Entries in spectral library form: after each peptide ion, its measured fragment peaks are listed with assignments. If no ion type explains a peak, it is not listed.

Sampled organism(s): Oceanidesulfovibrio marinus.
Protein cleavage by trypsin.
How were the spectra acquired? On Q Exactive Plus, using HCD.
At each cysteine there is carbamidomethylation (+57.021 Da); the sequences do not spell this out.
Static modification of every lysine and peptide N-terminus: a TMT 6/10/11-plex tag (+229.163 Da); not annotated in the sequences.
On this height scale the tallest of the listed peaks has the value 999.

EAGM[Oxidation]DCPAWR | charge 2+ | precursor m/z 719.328
158.092 10 y1-NH3
159.092 35 Imm-W
175.119 64 y1
230.170 58 cleaved tag
331.217 24 a1
344.171 22 y2-NH3
359.212 51 b1
430.249 18 b2
487.269 10 b3
512.263 11 y4-NH3
529.287 19 y4
685.335 106 b5-CH4SO
687.327 999 p-CH4SO²⁺
689.318 145 y5
710.319 14 p-H2O²⁺
749.332 40 b5
845.369 15 b6-CH4SO
1013.455 16 b8-CH4SO
1015.440 21 y9-CH4SO
Estimated confidence: 99%

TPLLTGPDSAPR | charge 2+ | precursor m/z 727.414
112.087 109 Imm-R-NH3
175.119 247 y1
230.170 965 cleaved tag
255.145 261 y2-NH3
272.171 181 y2
303.223 261 a1
331.217 999 b1
430.240 844 y4
541.354 115 b3
654.438 149 b4
699.341 102 y7
718.414 279 p-H2O²⁺
755.485 113 b5
800.391 125 y8
1024.588 278 b8
1123.610 786 y11
1182.657 77 b10
Estimated confidence: 99%

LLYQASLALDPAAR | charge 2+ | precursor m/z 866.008
136.076 32 Imm-Y
169.097 16 PA internal
175.119 121 y1
230.170 211 cleaved tag
240.134 17 PAA internal
315.259 51 a1
343.254 134 b1
397.219 49 y4-NH3
414.245 999 y4
456.338 104 b2
619.401 58 b3
747.460 53 b4
818.498 36 b5
905.528 33 b6
913.512 20 y9
984.547 25 y10
1018.617 28 b7
1089.651 33 b8
1112.604 19 y11
1202.737 18 b9
1275.670 32 y12
1317.761 180 b10
1388.750 30 y13
Estimated confidence: 99%